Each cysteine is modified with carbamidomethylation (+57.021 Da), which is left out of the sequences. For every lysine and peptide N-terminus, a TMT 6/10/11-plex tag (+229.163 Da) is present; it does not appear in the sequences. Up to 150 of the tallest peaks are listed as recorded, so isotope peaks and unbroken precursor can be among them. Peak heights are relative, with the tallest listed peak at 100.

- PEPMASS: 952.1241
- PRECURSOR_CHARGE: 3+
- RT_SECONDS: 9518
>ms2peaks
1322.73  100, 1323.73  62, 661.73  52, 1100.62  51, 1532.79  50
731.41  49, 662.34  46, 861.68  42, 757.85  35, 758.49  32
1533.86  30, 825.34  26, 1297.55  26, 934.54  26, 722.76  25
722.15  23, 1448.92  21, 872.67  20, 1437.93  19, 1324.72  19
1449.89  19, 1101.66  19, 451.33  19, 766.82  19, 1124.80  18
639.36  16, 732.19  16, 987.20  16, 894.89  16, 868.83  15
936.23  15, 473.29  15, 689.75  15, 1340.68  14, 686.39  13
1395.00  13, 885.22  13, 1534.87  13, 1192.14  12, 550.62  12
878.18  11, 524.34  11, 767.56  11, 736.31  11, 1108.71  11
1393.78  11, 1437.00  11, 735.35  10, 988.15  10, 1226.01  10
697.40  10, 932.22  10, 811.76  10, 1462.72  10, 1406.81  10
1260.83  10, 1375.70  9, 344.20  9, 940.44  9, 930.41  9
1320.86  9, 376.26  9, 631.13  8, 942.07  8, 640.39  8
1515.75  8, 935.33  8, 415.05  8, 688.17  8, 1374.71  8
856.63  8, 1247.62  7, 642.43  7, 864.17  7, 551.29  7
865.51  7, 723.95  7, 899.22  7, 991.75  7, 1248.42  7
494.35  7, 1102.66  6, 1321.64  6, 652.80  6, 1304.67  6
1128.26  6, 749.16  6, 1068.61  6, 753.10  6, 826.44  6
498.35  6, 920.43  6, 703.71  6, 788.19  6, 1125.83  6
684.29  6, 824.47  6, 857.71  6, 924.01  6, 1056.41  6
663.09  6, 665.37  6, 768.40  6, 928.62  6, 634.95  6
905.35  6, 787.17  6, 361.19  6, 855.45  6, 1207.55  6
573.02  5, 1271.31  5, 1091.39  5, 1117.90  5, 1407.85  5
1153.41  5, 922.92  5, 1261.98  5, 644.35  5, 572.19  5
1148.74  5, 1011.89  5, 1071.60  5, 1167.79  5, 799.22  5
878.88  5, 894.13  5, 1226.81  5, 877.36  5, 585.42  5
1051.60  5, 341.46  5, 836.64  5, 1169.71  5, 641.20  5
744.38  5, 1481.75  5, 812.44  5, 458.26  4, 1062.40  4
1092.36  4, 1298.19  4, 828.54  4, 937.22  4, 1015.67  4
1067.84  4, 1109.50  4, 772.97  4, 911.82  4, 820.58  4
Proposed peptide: EVDLWDICNSAPTGIEWDYVSR
Certainty: near certain
Mods: only the fixed ones
Chemical formula: C124[13C]4H189N30[15N]O41S
Precursor error: +0.8 ppm
Share of listed intensity explained: 42%
Backbone bonds with an ion: 17 of 21
Protein match: GH18 domain-containing protein (PAPYR_2933, A0ABQ8UNF1)
Location: 241-262
Taxon: Paratrimastix pyriformis
Order not fixed by the main ion series: E1-V2, D3-L4, P12-T13, I15-E16
Matched peaks:
361.19 y3
458.26 b2
524.34 y4
639.36 y5
640.39 y5 iso1
661.73 y11 2+
686.39 b4
697.40 y12 2+
731.41 b10 2+
757.85 b11-H2O 2+
766.82 b11 2+
825.34 y6
826.44 y6 iso1
872.67 b5
878.18 y15 2+
894.89 b14 2+
934.54 y16 2+
942.07 b15-H2O 2+
1100.62 b7
1101.66 b7 iso1
1108.71 b17 2+
1124.80 y9
1125.83 y9 iso1
1260.83 b8
1261.98 b8 iso1
1297.55 b20 2+
1322.73 y11
1323.73 y11 iso1
1340.68 b21 2+
1374.71 b9
1393.78 y12
1532.79 b11
1533.86 b11 iso1

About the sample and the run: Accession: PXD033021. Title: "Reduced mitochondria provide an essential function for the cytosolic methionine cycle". organism=Paratrimastix pyriformis. Sample details: material: cells; tmt channels: differential centrifugation subcellular fractions (LOPIT). For digestion, trypsin was used. The measurements used Orbitrap Fusion as the mass spectrometer and CID for fragmentation. Fragments were measured at unit resolution, so match them within 0.5 m/z.